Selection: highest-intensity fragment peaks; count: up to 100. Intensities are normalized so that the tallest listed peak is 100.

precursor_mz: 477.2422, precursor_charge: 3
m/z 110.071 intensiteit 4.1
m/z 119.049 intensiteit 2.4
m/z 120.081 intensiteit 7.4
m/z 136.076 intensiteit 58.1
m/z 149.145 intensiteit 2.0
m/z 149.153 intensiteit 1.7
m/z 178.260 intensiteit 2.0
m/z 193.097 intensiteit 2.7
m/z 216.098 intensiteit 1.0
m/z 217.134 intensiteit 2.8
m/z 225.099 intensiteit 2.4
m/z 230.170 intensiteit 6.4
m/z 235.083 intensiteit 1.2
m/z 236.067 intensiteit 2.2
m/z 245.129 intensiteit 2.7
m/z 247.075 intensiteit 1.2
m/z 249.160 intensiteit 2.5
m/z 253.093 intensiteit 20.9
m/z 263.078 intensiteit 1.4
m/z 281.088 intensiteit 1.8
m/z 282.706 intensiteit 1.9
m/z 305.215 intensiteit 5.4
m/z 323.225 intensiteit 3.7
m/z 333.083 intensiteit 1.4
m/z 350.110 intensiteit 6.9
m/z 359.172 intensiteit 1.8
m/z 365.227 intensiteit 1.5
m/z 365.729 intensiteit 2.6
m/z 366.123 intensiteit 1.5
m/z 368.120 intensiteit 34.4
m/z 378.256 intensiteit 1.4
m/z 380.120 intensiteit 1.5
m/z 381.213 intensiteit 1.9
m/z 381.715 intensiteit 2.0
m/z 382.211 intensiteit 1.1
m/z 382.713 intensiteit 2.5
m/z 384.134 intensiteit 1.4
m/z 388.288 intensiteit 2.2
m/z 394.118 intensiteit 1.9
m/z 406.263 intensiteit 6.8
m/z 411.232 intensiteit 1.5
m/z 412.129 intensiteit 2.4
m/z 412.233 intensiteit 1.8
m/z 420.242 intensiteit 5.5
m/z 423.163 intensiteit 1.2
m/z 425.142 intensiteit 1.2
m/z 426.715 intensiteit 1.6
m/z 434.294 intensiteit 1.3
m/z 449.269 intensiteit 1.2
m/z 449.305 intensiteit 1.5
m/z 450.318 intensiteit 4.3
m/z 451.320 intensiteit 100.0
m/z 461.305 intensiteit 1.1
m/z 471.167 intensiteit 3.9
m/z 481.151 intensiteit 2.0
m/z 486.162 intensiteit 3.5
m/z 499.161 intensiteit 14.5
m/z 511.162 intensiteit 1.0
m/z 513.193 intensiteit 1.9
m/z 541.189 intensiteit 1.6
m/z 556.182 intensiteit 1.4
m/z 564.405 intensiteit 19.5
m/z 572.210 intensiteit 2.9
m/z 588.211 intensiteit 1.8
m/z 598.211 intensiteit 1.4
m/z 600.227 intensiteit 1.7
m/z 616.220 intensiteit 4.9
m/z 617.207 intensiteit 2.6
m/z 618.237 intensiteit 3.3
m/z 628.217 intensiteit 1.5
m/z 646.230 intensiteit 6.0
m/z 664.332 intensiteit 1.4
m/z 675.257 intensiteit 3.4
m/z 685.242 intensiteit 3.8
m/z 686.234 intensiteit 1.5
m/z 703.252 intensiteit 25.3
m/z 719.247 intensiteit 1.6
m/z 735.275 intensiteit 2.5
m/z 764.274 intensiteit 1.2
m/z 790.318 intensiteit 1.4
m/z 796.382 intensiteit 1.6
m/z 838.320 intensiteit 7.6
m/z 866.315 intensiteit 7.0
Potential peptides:
* DHDMFGYIK(tmtpro) (prob. 0.99)
Elemental formula: C59[13C]7H97N13[15N]2O18S
Mass error: +1.1 ppm
Share of listed intensity explained: 73%
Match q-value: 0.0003
Observed mass: 1428.705 Da
Order taken from the database: D1-H2
Explained peaks:
mz,ion
451.320,y1
136.076,immonium Y
368.120,b3
703.252,b6
253.093,b2
564.405,y2
499.161,b4
838.320,a7
120.081,immonium F
866.315,b7
350.110,b3-18
646.230,b5
305.215,tag ion
110.071,immonium H
471.167,a4
685.242,b6-18
675.257,a6
618.237,a5
225.099,a2
481.151,b4-18
282.706,y2^2
628.217,b5-18
384.134,int. HDM
434.294,y1-17
247.075,int. DM
235.083,b2-18

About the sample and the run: Sample organism: Mus musculus. Conditions of this sample: material: heart. The proteins were cleaved with trypsin. MS2 spectra: HCD, acquired on Orbitrap Fusion Lumos.